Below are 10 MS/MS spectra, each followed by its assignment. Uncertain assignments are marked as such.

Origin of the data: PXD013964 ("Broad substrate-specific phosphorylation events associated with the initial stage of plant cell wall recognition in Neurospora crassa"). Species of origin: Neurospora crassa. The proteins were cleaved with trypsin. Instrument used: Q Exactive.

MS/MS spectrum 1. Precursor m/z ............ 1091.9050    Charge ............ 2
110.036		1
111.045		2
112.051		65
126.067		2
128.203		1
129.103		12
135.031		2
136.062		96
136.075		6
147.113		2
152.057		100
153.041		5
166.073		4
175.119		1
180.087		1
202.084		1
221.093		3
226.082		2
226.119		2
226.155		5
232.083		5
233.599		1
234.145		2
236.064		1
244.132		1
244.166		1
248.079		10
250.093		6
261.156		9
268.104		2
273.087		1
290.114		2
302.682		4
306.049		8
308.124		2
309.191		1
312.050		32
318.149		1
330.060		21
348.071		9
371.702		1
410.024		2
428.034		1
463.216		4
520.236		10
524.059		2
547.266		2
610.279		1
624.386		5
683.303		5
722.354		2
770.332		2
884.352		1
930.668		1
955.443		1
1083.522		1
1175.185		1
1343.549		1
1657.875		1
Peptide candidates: {"YGSSNS[Phospho]YGSSNNNSYGSDNK as its M+1 isotope": "55%", "YGSS[Phospho]NSYGSSNNNSYGSDNK as its M+1 isotope": "10%", "YGSSNSY[Phospho]GSSNNNSYGSDNK as its M+1 isotope": "10%"}
These differ only in where the modification sits.
Assignments for the first candidate: 147.113: y1; 261.156: y2; 463.216: y4; 520.236: y5; 683.303: y6; 770.332: y7; 1343.549: y13; 221.093: b2; 308.124: b3; 129.103: y1-H2O; 244.132: y2-NH3; 290.114: b3-H2O; 136.075: Imm-Y

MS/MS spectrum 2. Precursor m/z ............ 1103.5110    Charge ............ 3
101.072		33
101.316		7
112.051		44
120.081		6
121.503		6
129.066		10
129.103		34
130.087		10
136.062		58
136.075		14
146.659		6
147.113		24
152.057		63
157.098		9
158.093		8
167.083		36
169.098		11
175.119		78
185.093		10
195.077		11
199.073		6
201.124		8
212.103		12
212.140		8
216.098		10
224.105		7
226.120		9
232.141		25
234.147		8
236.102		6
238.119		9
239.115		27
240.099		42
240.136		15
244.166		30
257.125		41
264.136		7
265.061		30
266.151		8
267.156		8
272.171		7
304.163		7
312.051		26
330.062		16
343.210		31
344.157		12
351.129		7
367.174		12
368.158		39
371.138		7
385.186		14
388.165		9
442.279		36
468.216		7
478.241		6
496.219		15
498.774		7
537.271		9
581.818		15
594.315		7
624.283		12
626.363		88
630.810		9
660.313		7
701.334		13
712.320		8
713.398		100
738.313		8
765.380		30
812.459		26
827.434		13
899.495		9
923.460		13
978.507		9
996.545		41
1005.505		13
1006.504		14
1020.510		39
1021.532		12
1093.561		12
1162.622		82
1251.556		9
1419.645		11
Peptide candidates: {"GSISQQMQQQQQQQQQYPS[Phospho]PSVSPSPLGR as its M+1 isotope": "80%"}
Assignments: 175.119: y1; 232.141: y2; 442.279: y4; 626.363: y6; 713.398: y7; 812.459: y8; 899.495: y9; 996.545: y10; 498.774: y10++; 630.810: y12++; 158.093: y1-NH3; 1162.622: y12-H3PO4; 581.818: y12-H3PO4++; 240.136: b3-H2O; 344.157: int. SQQ; 385.186: int. QQQ; 388.165: int. QQM; 101.072: Imm-Q; 136.075: Imm-Y

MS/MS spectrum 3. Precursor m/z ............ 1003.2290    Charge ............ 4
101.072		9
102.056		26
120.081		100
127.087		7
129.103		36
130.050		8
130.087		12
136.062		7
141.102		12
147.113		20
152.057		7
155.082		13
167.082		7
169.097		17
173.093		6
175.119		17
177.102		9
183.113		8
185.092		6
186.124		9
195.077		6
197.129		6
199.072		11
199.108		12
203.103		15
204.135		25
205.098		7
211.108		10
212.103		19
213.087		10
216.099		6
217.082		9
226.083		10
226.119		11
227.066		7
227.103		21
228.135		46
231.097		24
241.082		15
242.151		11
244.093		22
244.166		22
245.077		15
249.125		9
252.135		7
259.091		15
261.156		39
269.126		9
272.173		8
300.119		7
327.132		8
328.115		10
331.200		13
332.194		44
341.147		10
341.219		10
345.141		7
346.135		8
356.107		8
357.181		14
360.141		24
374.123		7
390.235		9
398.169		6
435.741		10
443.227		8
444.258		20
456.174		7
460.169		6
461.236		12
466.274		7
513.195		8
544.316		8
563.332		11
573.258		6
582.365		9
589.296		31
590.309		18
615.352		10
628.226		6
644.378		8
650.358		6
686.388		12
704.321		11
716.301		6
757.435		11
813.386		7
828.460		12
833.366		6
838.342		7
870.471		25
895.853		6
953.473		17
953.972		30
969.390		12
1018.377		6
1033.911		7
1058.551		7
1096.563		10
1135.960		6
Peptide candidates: {"TEEIETAPAPEPEAERRPS[Phospho]PAAATAEPATEAAAAAAASPK as its M+2 isotope": "60%", "TEEIET[Phospho]APAPEPEAERRPSPAAATAEPATEAAAAAAASPK as its M+2 isotope": "20%", "TEEIETAPAPEPEAERRPSPAAAT[Phospho]AEPATEAAAAAAASPK as its M+2 isotope": "10%"}
These differ only in where the modification sits.
Assignments for the first candidate: 147.113: y1; 244.166: y2; 331.200: y3; 544.316: y6; 615.352: y7; 686.388: y8; 757.435: y9; 828.460: y10; 1058.551: y12; 231.097: b2; 360.141: b3; 953.972: b17++; 129.103: y1-H2O; 130.087: y1-NH3; 228.135: y5-H2O++; 213.087: b2-H2O; 203.103: a2; 102.056: Imm-E

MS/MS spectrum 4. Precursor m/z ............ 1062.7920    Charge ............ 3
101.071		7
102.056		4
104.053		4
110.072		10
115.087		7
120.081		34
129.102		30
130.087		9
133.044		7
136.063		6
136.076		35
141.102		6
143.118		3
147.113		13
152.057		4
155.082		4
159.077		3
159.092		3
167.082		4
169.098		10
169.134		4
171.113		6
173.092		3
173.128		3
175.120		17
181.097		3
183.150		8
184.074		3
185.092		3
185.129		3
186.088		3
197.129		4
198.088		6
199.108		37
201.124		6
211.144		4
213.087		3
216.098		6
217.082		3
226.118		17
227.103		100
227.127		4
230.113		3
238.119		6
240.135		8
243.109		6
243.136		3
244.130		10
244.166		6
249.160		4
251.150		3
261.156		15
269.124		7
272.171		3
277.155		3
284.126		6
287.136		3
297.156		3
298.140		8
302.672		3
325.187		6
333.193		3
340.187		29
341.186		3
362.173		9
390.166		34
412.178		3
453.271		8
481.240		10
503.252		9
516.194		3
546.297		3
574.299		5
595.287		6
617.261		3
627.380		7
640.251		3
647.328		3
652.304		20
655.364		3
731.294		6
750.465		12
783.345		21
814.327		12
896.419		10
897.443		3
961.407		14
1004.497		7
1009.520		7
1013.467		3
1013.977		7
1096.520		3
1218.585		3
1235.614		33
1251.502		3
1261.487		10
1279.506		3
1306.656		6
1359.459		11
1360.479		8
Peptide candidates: {"DEDRTNT[Phospho]FC[Carbamidomethyl]GTPEYLAPELLMGNGYNK as its M+1 isotope": "60%", "DEDRTNTFC[Carbamidomethyl]GT[Phospho]PEYLAPELLMGNGYNK as its M+1 isotope": "35%"}
These differ only in where the modification sits.
Assignments for the first candidate: 147.113: y1; 261.156: y2; 481.240: y4; 595.287: y5; 298.140: y5++; 652.304: y6; 783.345: y7; 896.419: y8; 1009.520: y9; 1235.614: y11; 1306.656: y12; 617.261: b5; 731.294: b6; 129.102: y1-H2O; 130.087: y1-NH3; 244.130: y2-NH3; 1218.585: y11-NH3; 814.327: b7-H3PO4; 961.407: b8-H3PO4; 1279.506: b11-H3PO4; 1359.459: b11-H2O; 640.251: b11-H3PO4++; 217.082: a2; 340.187: int. PEL; 390.166: int. PEY; 453.271: int. PELL; 503.252: int. PEYL; 102.056: Imm-E; 104.053: Imm-M; 120.081: Imm-F; 133.044: Imm-C(cam); 136.076: Imm-Y

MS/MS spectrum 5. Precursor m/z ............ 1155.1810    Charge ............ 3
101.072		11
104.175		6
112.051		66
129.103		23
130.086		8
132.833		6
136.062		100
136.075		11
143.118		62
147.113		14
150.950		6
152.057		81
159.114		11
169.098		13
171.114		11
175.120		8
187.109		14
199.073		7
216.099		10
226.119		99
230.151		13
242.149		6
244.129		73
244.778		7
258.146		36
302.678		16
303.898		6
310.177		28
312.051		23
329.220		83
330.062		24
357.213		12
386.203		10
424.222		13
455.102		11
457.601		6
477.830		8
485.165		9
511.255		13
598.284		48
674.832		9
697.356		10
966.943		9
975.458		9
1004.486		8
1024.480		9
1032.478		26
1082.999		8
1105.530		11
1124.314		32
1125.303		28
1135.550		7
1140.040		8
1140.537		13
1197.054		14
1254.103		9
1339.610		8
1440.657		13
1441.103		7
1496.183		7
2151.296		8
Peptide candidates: {"VSGIQSNGDLNNTGGGGGGGGGTTGRPAS[Phospho]NSVSSNYK as its M+2 isotope": "55%", "VSGIQSNGDLNNTGGGGGGGGGTTGRPASNS[Phospho]VSSNYK as its M+2 isotope": "25%"}
These differ only in where the modification sits.
Assignments for the first candidate: 147.113: y1; 310.177: y2; 424.222: y3; 511.255: y4; 598.284: y5; 697.356: y6; 187.109: b2; 244.129: b3; 357.213: b4; 129.103: y1-H2O; 130.086: y1-NH3; 1135.550: y11-H3PO4; 674.832: y13-H3PO4++; 975.458: y22-H3PO4++; 1032.478: y24-H3PO4++; 1082.999: y25-H3PO4++; 1140.040: y26-H3PO4++; 1197.054: y27-H3PO4++; 169.098: b2-H2O; 226.119: b3-H2O; 1339.610: b14-H2O; 159.114: a2; 329.220: a4; 216.099: int. TGG; 258.146: int. SGI; 386.203: int. SGIQ; 101.072: Imm-Q; 136.075: Imm-Y; 1140.537: y26-H3PO4++ isotope

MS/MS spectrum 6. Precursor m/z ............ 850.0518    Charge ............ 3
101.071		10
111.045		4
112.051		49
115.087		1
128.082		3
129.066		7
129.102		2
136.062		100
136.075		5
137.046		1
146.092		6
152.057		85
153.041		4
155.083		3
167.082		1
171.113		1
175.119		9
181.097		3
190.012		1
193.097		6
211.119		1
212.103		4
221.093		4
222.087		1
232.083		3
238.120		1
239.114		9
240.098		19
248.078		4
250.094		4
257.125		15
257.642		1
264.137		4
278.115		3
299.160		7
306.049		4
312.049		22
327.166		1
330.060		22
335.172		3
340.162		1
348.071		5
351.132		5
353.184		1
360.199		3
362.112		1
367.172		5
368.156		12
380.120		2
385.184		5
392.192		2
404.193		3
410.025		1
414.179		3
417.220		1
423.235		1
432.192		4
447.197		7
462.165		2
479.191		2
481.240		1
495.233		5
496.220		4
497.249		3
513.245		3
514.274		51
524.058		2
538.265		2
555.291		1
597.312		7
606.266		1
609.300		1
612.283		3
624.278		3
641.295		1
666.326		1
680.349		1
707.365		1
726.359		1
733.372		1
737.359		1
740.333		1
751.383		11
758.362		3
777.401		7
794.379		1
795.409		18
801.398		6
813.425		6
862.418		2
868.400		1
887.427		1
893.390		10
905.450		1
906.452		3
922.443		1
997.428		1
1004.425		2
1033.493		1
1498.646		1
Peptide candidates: {"GYGPGPTQQQQQQQQPTT[Phospho]PGGQR as its M+1 isotope": "85%"}
Bond coverage: 8 of 22; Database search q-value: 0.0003
Assignments: 175.119: y1; 360.199: y3; 417.220: y4; 514.274: y5; 257.642: y5++; 893.390: y8; 447.197: y8++; 221.093: b2; 278.115: b3; 432.192: b5; 497.249: y5-NH3; 597.312: y6-H3PO4; 299.160: y6-H3PO4++; 795.409: y8-H3PO4; 1004.425: y9-NH3; 414.179: b5-H2O; 612.283: b7-H2O; 740.333: b8-H2O; 868.400: b9-H2O; 997.428: b10-NH3; 193.097: a2; 404.193: a5; 212.103: int. GPG; 327.166: int. PTQ; 340.162: int. PGGQ; 353.184: int. PGPT; 362.112: int. PTT[Phospho]-H2O; 380.120: int. PTT[Phospho]; 385.184: int. QQQ; 481.240: int. PGPTQ; 513.245: int. QQQQ; 609.300: int. PGPTQQ; 101.071: Imm-Q; 136.075: Imm-Y

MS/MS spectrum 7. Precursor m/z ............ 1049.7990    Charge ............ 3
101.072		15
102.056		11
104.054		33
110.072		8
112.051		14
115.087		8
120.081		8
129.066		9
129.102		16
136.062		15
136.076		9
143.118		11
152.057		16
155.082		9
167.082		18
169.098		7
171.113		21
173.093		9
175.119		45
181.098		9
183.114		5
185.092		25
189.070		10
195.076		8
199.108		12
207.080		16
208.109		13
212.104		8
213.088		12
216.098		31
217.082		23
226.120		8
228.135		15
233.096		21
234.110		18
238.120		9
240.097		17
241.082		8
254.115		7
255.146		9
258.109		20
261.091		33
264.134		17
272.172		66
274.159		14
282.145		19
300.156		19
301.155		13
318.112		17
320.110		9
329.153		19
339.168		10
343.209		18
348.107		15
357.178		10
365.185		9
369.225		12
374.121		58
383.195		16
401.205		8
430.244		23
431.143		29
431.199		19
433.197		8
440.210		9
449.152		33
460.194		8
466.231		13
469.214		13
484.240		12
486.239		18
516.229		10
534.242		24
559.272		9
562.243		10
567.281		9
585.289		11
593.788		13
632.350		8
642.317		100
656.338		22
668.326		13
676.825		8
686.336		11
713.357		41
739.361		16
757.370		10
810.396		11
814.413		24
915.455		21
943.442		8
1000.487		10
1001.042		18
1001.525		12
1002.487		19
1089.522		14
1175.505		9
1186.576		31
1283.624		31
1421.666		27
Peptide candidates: {"EMMGIPTTTTTTAATTSS[Phospho]PPSSTTGPESAPR as its M+1 isotope": "45%", "EMMGIPT[Phospho]TTTTTAATTSSPPSSTTGPESAPR as its M+1 isotope": "15%", "EMMGIPTT[Phospho]TTTTAATTSSPPSSTTGPESAPR as its M+1 isotope": "5%", "EMMGIPTTT[Phospho]TTTAATTSSPPSSTTGPESAPR as its M+1 isotope": "5%"}
These differ only in where the modification sits.
Assignments for the first candidate: 175.119: y1; 272.172: y2; 343.209: y3; 430.244: y4; 656.338: y6; 713.357: y7; 357.178: y7++; 814.413: y8; 915.455: y9; 1002.487: y10; 1089.522: y11; 1186.576: y12; 593.788: y12++; 1283.624: y13; 642.317: y13++; 261.091: b2; 449.152: b4; 562.243: b5; 255.146: y2-NH3; 676.825: y14-H3PO4++; 374.121: b3-H2O; 431.143: b4-H2O; 102.056: a1; 233.096: a2; 534.242: a5; 143.118: int. GI-CO; 155.082: int. GP; 167.082: int. PS-H2O; 169.098: int. AP; 171.113: int. GI; 173.093: int. TA; 181.098: int. PT-H2O; 185.092: int. PS; 189.070: int. MG; 199.108: int. PT; 217.082: int. ES; 264.134: int. PPS-H2O; 282.145: int. PPS; 300.156: int. PTT; 320.110: int. MMG; 401.205: int. PTTT; 433.197: int. MMGI; 104.054: Imm-M

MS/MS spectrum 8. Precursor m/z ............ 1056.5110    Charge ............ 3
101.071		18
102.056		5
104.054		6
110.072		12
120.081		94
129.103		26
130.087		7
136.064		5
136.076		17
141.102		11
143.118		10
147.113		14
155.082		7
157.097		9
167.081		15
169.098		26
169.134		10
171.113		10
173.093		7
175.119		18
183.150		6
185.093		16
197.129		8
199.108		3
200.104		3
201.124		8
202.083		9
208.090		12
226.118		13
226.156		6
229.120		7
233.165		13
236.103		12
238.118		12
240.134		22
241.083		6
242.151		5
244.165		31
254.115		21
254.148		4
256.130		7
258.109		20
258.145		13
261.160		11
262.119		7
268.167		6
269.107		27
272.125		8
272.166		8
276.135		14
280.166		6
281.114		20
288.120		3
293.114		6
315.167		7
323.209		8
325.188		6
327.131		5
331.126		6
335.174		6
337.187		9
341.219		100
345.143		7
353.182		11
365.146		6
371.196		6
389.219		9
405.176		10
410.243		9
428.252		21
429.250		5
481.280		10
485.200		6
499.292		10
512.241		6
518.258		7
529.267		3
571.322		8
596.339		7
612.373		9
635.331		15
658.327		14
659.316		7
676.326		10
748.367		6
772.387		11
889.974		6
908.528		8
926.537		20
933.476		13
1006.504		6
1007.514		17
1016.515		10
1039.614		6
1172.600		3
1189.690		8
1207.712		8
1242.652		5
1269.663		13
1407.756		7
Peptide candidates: {"LFQESAIGSADATPSSVMS[Phospho]PAISNILASPPK as its M+1 isotope": "75%", "LFQESAIGSADAT[Phospho]PSSVMSPAISNILASPPK as its M+1 isotope": "10%"}
These differ only in where the modification sits.
Assignments for the first candidate: 147.113: y1; 244.165: y2; 341.219: y3; 171.113: y3++; 428.252: y4; 499.292: y5; 612.373: y6; 926.537: y9; 1039.614: y10; 1207.712: y12; 261.160: b2; 389.219: b3; 518.258: b4; 676.326: b6; 933.476: b9; 129.103: y1-H2O; 130.087: y1-NH3; 226.156: y2-H2O; 323.209: y3-H2O; 410.243: y4-H2O; 481.280: y5-H2O; 908.528: y9-H2O; 1189.690: y12-H2O; 1407.756: y14-H3PO4; 658.327: b6-H2O; 772.387: b7-NH3; 233.165: a2; 238.118: int. ASP-H2O; 240.134: int. IGS-H2O; 242.151: int. AIG; 254.115: int. PSS-H2O; 256.130: int. ASP; 258.109: int. ADA; 258.145: int. IGS; 272.125: int. PSS; 288.120: int. ESA; 315.167: int. ISN; 327.131: int. QES-H2O; 331.126: int. GSAD; 345.143: int. QES; 353.182: int. ASPP; 371.196: int. PSSV; 405.176: int. FQE; 596.339: int. PAISNI; 101.071: Imm-Q; 102.056: Imm-E; 104.054: Imm-M; 120.081: Imm-F

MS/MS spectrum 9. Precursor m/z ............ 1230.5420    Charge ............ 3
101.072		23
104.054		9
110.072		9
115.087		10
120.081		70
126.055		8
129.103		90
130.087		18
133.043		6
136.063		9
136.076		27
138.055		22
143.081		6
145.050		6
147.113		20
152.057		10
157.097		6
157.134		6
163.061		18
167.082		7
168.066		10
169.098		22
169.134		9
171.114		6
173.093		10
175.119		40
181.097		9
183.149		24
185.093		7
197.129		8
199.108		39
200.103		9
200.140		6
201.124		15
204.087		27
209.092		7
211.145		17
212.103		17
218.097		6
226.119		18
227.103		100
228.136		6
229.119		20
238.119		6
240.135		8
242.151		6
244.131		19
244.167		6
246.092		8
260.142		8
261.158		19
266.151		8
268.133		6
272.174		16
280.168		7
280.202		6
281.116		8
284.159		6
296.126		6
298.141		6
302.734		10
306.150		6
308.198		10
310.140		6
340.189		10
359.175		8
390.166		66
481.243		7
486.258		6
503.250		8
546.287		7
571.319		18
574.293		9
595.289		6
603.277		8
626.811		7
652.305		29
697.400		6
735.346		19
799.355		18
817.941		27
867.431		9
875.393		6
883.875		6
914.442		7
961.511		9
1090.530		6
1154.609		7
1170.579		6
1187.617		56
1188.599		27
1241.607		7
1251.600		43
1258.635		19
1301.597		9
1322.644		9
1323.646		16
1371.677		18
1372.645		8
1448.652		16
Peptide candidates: {"LDMKDEDRTNTFC[Carbamidomethyl]GT[Phospho]PEYLAPELLM[Oxidation]GNGYNK as its M+1 isotope": "75%", "LDMKDEDRTNT[Phospho]FC[Carbamidomethyl]GTPEYLAPELLM[Oxidation]GNGYNK as its M+1 isotope": "10%", "LDMKDEDRT[Phospho]NTFC[Carbamidomethyl]GTPEYLAPELLM[Oxidation]GNGYNK as its M+1 isotope": "5%"}
These differ only in where the modification sits.
Assignments for the first candidate: 147.113: y1; 261.158: y2; 481.243: y4; 595.289: y5; 298.141: y5++; 652.305: y6; 799.355: y7; 1251.600: y11; 1322.644: y12; 229.119: b2; 603.277: b5; 129.103: y1-H2O; 130.087: y1-NH3; 244.131: y2-NH3; 735.346: y7-CH4SO; 961.511: y9-CH4SO; 1372.645: y24-H3PO4++; 1301.597: b11-H2O; 1448.652: b12-H2O; 883.875: b15-H3PO4++; 201.124: a2; 340.189: int. PEL; 390.166: int. PEY; 503.250: int. PEYL; 104.054: Imm-M; 120.081: Imm-F; 133.043: Imm-C(cam); 136.076: Imm-Y; 1323.646: y12 isotope

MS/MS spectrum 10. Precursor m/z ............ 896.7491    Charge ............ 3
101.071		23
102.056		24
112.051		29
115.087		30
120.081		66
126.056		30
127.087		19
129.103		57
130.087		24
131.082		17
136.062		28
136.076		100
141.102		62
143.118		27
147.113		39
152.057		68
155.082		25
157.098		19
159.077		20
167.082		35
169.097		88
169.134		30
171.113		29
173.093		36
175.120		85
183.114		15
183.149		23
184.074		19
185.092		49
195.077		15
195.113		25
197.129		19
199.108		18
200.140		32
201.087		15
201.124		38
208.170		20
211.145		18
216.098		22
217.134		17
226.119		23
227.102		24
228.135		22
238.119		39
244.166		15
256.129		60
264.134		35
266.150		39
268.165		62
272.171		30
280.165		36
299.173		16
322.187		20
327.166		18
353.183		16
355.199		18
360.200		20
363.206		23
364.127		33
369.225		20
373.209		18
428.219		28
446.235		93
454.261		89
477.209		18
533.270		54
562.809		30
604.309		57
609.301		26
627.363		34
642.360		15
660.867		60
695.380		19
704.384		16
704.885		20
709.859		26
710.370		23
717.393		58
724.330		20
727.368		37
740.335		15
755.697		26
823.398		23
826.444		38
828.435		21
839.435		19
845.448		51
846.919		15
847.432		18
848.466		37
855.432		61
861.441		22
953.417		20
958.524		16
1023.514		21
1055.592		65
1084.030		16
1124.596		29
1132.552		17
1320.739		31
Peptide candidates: {"AVTTTSSSSSSSAINTT[Phospho]TVVDSAEFR as its M+2 isotope": "20%", "AVTTTSSSSSSSAINT[Phospho]TTVVDSAEFR as its M+2 isotope": "10%", "AVTTTSS[Phospho]SSSSSAINTTTVVDSAEFR as its M+2 isotope": "10%", "AVTTTS[Phospho]SSSSSSAINTTTVVDSAEFR as its M+2 isotope": "10%"}
These differ only in where the modification sits.
Assignments for the first candidate: 175.120: y1; 322.187: y2; 226.119: y3++; 609.301: y5; 724.330: y6; 823.398: y7; 1023.514: y9; 171.113: b2; 373.209: b4; 604.309: y11-H3PO4++; 355.199: b4-H2O; 143.118: a2; 244.166: a3; 102.056: Imm-E; 120.081: Imm-F